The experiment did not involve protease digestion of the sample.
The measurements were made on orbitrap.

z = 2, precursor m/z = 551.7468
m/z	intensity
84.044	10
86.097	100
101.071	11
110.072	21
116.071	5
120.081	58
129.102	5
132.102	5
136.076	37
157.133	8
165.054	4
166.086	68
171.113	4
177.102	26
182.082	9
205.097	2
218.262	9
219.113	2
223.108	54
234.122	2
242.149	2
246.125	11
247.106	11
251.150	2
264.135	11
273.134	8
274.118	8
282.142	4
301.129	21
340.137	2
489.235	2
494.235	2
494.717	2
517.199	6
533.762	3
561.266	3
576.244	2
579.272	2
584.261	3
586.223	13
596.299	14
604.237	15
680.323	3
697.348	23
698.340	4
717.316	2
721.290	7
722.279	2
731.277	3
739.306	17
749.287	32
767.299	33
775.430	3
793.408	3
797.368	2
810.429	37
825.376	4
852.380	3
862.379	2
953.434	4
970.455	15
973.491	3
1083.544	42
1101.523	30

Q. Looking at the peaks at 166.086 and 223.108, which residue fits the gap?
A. The observed gap, 57.022, agrees with the residue mass of glycine (G), 57.021.

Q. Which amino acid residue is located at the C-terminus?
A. Phenylalanine, i.e. F.

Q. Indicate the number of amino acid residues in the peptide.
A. Length: 9 residues.

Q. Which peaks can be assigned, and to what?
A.
y1+ +F: 166.086
y2+ +G: 223.108
b2+ +HY: 301.129
b4+ +TD: 517.199
b5+ +S: 604.237
b6+ +Y: 767.299
y2-H2O+: 205.097
b5-H2O+: 586.223
b6-H2O+: 749.287
b7-H2O+: 862.379
a2+: 273.134
a5+: 576.244
a6+: 739.306
int(LG): 171.113
L/I immonium: 86.097
H immonium: 110.072
F immonium: 120.081
Y immonium: 136.076

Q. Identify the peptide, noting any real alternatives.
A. HYTDSYLGF (prob. 99%)

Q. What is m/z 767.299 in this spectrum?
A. Identity of m/z 767.299: b6+ - the first 6 residues (HYTDSY), charge 1+.